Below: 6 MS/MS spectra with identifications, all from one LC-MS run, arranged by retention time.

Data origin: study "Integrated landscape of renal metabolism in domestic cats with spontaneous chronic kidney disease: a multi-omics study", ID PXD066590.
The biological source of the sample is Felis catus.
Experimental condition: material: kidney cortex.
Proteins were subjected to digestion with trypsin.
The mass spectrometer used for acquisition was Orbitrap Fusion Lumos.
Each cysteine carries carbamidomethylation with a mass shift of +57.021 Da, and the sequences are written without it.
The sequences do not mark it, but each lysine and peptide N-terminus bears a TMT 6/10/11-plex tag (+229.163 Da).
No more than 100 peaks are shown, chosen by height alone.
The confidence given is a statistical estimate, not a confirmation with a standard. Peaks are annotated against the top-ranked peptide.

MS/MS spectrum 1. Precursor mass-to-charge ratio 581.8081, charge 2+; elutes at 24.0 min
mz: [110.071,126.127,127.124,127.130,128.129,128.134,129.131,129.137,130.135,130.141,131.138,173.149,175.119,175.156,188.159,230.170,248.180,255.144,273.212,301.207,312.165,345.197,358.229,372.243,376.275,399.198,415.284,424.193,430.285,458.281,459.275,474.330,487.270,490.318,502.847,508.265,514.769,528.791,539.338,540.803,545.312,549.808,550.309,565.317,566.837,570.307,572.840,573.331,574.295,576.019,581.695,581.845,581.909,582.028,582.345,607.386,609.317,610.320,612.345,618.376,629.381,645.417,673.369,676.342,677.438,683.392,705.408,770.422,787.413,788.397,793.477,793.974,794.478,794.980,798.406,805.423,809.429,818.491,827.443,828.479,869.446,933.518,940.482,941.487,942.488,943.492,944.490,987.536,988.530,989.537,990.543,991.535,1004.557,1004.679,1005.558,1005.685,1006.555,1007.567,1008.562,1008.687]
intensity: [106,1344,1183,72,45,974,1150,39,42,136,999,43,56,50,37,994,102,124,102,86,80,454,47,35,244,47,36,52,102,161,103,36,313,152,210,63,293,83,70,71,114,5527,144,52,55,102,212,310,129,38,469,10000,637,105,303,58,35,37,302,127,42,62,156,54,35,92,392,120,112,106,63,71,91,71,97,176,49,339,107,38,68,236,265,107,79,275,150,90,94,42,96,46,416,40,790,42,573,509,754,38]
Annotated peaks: y1 = 175.119; b1 = 345.197; b2 = 458.281; b3 = 545.312; b4 = 673.369; y2-NH3 = 255.144; a2 = 430.285; cleaved tag = 230.170; reporter = 126.127; reporter = 127.124; reporter = 127.130; reporter = 128.129; reporter = 128.134; reporter = 129.131; reporter = 129.137; reporter = 130.135; reporter = 130.141; reporter = 131.138
Call: DISQMSPR
Confidence in the match: high, 90%
Runners-up: none found
Cleavages seen: 5 of 7

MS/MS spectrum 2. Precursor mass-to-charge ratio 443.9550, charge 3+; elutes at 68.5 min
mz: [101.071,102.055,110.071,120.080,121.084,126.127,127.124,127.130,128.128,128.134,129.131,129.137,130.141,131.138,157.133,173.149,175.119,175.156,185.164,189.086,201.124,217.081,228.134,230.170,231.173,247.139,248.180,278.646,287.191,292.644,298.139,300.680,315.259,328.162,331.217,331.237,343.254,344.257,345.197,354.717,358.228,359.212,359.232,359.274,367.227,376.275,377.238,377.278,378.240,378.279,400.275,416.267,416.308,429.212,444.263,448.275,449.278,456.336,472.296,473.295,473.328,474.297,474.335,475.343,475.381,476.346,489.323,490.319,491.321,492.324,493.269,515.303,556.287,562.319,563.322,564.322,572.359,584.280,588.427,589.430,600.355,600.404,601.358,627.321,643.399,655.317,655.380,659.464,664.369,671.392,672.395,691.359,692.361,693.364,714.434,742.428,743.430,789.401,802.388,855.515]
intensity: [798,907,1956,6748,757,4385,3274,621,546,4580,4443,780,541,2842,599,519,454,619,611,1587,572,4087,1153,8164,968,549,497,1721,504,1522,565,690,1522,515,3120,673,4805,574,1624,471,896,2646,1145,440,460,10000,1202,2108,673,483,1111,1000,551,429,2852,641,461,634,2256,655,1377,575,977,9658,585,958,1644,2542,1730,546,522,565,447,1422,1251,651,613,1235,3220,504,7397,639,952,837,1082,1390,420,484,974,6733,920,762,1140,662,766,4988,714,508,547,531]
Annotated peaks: y1 = 376.275; y2 = 475.343; y3 = 588.427; y4 = 659.464; b1 = 343.254; b2 = 472.296; b3 = 600.355; b4 = 671.392; b5 = 742.428; b6 = 855.515; a1 = 315.259; a3 = 572.359; a4 = 643.399; a5 = 714.434; immonium Q = 101.071; immonium E = 102.055; cleaved tag = 230.170; reporter = 126.127; reporter = 127.124; reporter = 127.130; reporter = 128.128; reporter = 128.134; reporter = 129.131; reporter = 129.137; reporter = 130.141; reporter = 131.138; cleaved tag isotope = 231.173; b1 isotope = 344.257; y1 isotope = 377.278; y1 2nd isotope = 378.279; b2 isotope = 473.295; y2 isotope = 476.346; y3 isotope = 589.430; b3 isotope = 601.358; b4 isotope = 672.395; b5 isotope = 743.430
Call: LEQAAIVK
Confidence in the match: very high, 99%
Runners-up: none found
Cleavages seen: 7 of 7

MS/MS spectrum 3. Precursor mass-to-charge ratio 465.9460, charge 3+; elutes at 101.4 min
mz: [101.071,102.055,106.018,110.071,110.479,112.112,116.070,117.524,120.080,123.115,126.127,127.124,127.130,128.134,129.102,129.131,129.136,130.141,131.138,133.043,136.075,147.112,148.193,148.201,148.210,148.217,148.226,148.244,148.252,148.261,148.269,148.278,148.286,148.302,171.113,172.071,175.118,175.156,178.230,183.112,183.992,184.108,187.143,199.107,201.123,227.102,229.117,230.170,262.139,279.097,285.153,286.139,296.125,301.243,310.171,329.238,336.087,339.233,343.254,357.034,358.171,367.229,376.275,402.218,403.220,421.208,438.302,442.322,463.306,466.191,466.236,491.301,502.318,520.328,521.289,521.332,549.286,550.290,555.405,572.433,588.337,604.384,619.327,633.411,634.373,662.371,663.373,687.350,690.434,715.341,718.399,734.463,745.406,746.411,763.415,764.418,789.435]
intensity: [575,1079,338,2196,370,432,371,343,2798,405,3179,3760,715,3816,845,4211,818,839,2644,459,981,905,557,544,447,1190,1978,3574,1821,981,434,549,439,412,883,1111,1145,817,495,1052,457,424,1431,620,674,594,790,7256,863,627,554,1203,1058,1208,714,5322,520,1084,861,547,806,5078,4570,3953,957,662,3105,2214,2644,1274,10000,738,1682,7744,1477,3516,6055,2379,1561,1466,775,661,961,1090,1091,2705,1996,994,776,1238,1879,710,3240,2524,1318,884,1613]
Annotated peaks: y1 = 376.275; y2 = 463.306; y3 = 520.328; y4 = 633.411; y5 = 734.463; b2 = 402.218; b3 = 549.286; b4 = 662.371; b5 = 763.415; y3-H2O = 502.318; b5-H2O = 745.406; a3 = 521.289; a4 = 634.373; immonium F = 120.080; cleaved tag = 230.170; reporter = 126.127; reporter = 127.124; reporter = 127.130; reporter = 128.134; reporter = 129.131; reporter = 129.136; reporter = 130.141; reporter = 131.138; b2 isotope = 403.220; y3 isotope = 521.332; b3 isotope = 550.290; b4 isotope = 663.373; b5-H2O isotope = 746.411; b5 isotope = 764.418
Call: GDFITIGSK
Confidence in the match: very high, 99%
Runners-up: none found
Cleavages seen: 7 of 8

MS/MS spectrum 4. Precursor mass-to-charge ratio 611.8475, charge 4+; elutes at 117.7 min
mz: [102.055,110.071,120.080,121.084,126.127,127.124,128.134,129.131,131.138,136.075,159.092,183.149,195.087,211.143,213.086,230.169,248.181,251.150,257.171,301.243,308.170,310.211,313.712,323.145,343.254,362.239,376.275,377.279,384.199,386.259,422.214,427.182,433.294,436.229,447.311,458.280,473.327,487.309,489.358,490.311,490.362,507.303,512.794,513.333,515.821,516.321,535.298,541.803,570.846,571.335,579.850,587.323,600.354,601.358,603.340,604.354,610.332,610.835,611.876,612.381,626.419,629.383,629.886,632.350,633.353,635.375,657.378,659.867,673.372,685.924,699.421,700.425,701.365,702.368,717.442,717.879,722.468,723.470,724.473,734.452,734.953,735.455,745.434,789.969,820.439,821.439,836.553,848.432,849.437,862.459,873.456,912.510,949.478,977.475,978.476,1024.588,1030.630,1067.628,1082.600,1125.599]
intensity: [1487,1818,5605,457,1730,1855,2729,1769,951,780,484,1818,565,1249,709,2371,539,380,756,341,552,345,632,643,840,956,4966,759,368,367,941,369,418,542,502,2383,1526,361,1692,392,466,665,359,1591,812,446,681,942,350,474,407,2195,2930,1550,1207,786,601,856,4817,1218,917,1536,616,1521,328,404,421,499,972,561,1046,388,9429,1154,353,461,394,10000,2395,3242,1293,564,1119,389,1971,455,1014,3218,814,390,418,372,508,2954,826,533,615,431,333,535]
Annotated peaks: y1 = 376.275; y2 = 513.333; y2++ = 257.171; y3 = 626.419; y3++ = 313.712; y4 = 723.470; y4++ = 362.239; y5 = 836.553; y6++ = 487.309; y7 = 1030.630; y7++ = 515.821; y8++ = 579.850; y9++ = 629.383; y10++ = 685.924; y11++ = 734.452; b1 = 343.254; b2 = 458.280; b3 = 587.323; b4 = 701.365; b5 = 848.432; b6 = 977.475; y7-NH3++ = 507.303; y8-NH3++ = 571.335; y12-H2O++ = 789.969; a4 = 673.372; a5 = 820.439; a6 = 949.478; int(PI-CO) = 183.149; int(GH) = 195.087; int(PI) = 211.143; int(HI) = 251.150; int(GHI) = 308.170; int(PIV) = 310.211; int(QGH) = 323.145; int(VQGH) = 422.214; int(QGHI) = 436.229; int(PIVQGH) = 632.350; immonium E = 102.055; immonium H = 110.071; immonium F = 120.080; cleaved tag = 230.169; reporter = 126.127; reporter = 127.124; reporter = 128.134; reporter = 129.131; reporter = 131.138; immonium F isotope = 121.084; y1 isotope = 377.279; y7++ isotope = 516.321; y9++ isotope = 629.886; int(PIVQGH) isotope = 633.353; b4 isotope = 702.368; y4 isotope = 724.473; y11++ isotope = 734.953; y11++ 2nd isotope = 735.455; a5 isotope = 821.439; b5 isotope = 849.437; b6 isotope = 978.476
Call: LDENFEPIVQGHIPLHK
Confidence in the match: very high, 99%
Runners-up: none found
Cleavages seen: 16 of 16

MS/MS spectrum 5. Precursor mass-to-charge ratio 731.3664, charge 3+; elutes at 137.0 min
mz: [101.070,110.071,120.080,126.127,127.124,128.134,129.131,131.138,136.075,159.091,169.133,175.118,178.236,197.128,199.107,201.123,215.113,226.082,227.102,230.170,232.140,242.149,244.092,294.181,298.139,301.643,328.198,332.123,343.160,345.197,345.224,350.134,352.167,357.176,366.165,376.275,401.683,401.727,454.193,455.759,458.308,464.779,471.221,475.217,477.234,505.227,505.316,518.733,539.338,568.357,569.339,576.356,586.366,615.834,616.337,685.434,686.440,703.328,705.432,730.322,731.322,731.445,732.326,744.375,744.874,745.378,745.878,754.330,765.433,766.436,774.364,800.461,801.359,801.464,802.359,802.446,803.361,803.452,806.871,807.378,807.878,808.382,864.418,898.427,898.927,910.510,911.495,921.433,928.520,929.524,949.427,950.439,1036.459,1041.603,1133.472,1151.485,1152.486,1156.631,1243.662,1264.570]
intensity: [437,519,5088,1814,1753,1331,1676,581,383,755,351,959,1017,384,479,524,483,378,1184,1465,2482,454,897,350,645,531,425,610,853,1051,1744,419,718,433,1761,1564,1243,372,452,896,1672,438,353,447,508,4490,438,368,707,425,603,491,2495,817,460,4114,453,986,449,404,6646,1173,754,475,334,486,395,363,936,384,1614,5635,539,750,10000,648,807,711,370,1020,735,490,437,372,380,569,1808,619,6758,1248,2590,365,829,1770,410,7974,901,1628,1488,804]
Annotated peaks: y1 = 175.118; y2 = 232.140; y3 = 345.224; y4 = 458.308; y5 = 586.366; y6 = 685.434; y7 = 800.461; y8 = 928.520; y9 = 1041.603; y10 = 1156.631; y11 = 1243.662; b1 = 345.197; b2 = 505.227; b5 = 802.359; b6 = 949.427; b7 = 1036.459; b8 = 1151.485; b9 = 1264.570; y2-NH3 = 215.113; y3-NH3 = 328.198; y5-NH3 = 569.339; y8-H2O = 910.510; y8-NH3 = 911.495; y8-H2O++ = 455.759; b8-H2O = 1133.472; a2 = 477.234; a5 = 774.364; a6 = 921.433; int(PE-CO) = 199.107; int(PE) = 227.102; int(IQ) = 242.149; int(QD) = 244.092; int(PEA) = 298.139; int(FSD-H2O) = 332.123; int(QDV) = 343.160; int(FSD) = 350.134; int(DIQ) = 357.176; int(QDVQ) = 471.221; immonium Q = 101.070; immonium F = 120.080; cleaved tag = 230.170; reporter = 126.127; reporter = 127.124; reporter = 128.134; reporter = 129.131; reporter = 131.138; y6 isotope = 686.440; y7 isotope = 801.464; b5 isotope = 803.361; y8 isotope = 929.524; b6 isotope = 950.439; b8 isotope = 1152.486
Call: DCPEAFSDIQDVQILGR
Confidence in the match: very high, 99%
Runners-up: none found
Cleavages seen: 14 of 16

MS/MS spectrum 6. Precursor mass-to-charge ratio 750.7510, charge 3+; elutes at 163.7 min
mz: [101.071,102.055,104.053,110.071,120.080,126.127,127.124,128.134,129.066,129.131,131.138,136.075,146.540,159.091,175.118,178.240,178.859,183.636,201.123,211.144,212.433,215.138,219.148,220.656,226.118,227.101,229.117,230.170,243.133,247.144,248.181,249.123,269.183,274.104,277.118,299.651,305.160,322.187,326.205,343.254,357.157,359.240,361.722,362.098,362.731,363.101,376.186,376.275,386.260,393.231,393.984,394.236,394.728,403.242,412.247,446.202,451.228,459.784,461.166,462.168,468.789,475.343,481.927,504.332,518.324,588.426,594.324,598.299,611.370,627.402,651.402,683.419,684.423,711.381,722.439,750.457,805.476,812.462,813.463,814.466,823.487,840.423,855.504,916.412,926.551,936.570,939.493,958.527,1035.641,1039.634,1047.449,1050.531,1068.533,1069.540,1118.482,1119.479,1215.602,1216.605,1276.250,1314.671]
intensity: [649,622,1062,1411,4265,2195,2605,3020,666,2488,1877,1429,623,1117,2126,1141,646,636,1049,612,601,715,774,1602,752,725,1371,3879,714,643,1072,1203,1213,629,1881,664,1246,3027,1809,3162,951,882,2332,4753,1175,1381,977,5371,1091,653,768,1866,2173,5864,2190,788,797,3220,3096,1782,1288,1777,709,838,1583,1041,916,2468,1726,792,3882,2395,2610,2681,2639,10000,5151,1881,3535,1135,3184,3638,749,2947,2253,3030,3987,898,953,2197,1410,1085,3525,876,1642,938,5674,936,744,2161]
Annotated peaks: y1 = 175.118; y2 = 322.187; y3 = 451.228; y3++ = 226.118; y4 = 598.299; y4++ = 299.651; y5 = 711.381; y6 = 840.423; y7 = 939.493; y8 = 1068.533; y9 = 1215.602; y10 = 1314.671; b1 = 343.254; b4 = 651.402; b5 = 722.439; b6 = 823.487; b7 = 936.570; b8 = 1035.641; y2-NH3 = 305.160; y8-H2O = 1050.531; b6-H2O = 805.476; int(VFE) = 376.186; int(PPNATL) = 594.324; immonium E = 102.055; immonium F = 120.080; cleaved tag = 230.170; reporter = 126.127; reporter = 127.124; reporter = 128.134; reporter = 129.131; reporter = 131.138; y8 isotope = 1069.540; y9 isotope = 1216.605
Call: IPPNATLVFEVELFEFR
Confidence in the match: very high, 99%
Runners-up: none found
Cleavages seen: 14 of 16